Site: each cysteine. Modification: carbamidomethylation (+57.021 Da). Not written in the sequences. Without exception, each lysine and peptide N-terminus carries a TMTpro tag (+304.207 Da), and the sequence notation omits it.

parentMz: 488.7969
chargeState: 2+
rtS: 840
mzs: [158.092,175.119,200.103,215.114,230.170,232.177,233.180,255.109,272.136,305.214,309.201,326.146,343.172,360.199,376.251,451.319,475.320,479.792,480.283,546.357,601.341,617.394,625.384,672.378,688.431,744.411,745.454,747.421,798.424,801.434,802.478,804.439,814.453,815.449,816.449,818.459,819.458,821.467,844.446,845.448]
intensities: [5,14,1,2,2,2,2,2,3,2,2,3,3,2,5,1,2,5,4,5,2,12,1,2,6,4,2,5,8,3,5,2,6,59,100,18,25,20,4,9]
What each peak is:
y1-NH3	158.092
y1	175.119
y2-NH3	215.114
tag ion	305.214
y3-NH3	343.172
y3	360.199
b2	475.320
parent-H2O++	479.792
parent-NH3++	480.283
b3	546.357
b4	617.394
b5	745.454
b6	802.478
Possible identities:
  GLAAQGR, 85%
  ALGAGQR, 10%
The fragments do not clearly separate these candidates.
Chemical formula: C35[13C]7H74N12[15N]2O12; Calculated monoisotopic mass: 975.5786 Da; Precursor error: +0.6 ppm; Share of listed intensity explained: 17%; Backbone bonds with an ion: 5 of 6; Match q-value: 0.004; From protein: Fructose-bisphosphate aldolase C (Aldoc, P05063); Taxon: Mus musculus; Observed mass: 975.579 Da; Residues whose order the peaks leave open: G1-L2

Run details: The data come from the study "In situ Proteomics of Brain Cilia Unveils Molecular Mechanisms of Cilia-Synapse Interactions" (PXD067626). The sample was sourced from Mus musculus. Proteolytic enzyme: trypsin. Fragmentation was done with HCD.